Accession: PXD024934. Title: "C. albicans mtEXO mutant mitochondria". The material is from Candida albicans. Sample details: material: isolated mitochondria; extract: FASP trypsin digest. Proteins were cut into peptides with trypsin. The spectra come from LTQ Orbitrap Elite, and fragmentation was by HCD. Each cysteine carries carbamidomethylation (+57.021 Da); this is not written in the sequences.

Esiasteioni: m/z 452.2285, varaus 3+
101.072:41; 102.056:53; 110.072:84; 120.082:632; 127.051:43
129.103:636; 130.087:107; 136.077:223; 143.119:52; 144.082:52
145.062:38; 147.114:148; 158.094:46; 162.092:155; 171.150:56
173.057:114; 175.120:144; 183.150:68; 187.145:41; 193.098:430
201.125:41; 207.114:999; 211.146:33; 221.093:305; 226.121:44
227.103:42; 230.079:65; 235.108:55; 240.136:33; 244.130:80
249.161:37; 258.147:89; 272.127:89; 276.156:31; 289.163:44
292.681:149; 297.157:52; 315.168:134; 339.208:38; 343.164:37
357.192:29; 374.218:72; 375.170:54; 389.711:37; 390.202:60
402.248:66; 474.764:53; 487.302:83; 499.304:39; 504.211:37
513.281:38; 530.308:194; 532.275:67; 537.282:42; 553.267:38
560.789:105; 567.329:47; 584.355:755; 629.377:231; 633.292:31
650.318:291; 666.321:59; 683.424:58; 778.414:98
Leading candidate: SFGN[Deamidated]GIKPYNEK (confidence 0.98)
PTMs: deamidation on N4 | Error: +5.3 ppm | Intensity explained: 48% | Protein: Mitochondrial 54S ribosomal protein YmL15 (CAALFM_C112610WA, Q59M32) | Observed mass: 1353.664 Da | Stretches of unproven order: S1-F2, G5-I6
Labelled peaks:
101.072:41 "unknown"; 102.056:53 "imm E"; 110.072:84 "unknown"; 120.082:632 "imm F"; 127.051:43 "unknown"
129.103:636 "y1-H2O"; 130.087:107 "y1-NH3"; 136.077:223 "imm Y"; 143.119:52 "unknown"; 144.082:52 "unknown"
145.062:38 "unknown"; 147.114:148 "y1"; 158.094:46 "unknown"; 162.092:155 "unknown"; 171.150:56 "unknown"
173.057:114 "unknown"; 175.120:144 "unknown"; 183.150:68 "unknown"; 187.145:41 "unknown"; 193.098:430 "unknown"
201.125:41 "unknown"; 207.114:999 "a2"; 211.146:33 "unknown"; 221.093:305 "unknown"; 226.121:44 "unknown"
227.103:42 "unknown"; 230.079:65 "internal GN[Deamidated]G"; 235.108:55 "b2"; 240.136:33 "unknown"; 244.130:80 "unknown"
249.161:37 "unknown"; 258.147:89 "y2-H2O"; 272.127:89 "unknown"; 276.156:31 "y2"; 289.163:44 "unknown"
292.681:149 "unknown"; 297.157:52 "unknown"; 315.168:134 "unknown"; 339.208:38 "unknown"; 343.164:37 "internal GN[Deamidated]GI"
357.192:29 "unknown"; 374.218:72 "unknown"; 375.170:54 "internal PYN"; 389.711:37 "y6^2"; 390.202:60 "y3"
402.248:66 "unknown"; 474.764:53 "y8^2"; 487.302:83 "unknown"; 499.304:39 "unknown"; 504.211:37 "internal PYNE"
513.281:38 "unknown"; 530.308:194 "unknown"; 532.275:67 "y9^2"; 537.282:42 "unknown"; 553.267:38 "y4"
560.789:105 "y10^2"; 567.329:47 "unknown"; 584.355:755 "unknown"; 629.377:231 "unknown"; 633.292:31 "y5-NH3"
650.318:291 "y5"; 666.321:59 "unknown"; 683.424:58 "unknown"; 778.414:98 "y6"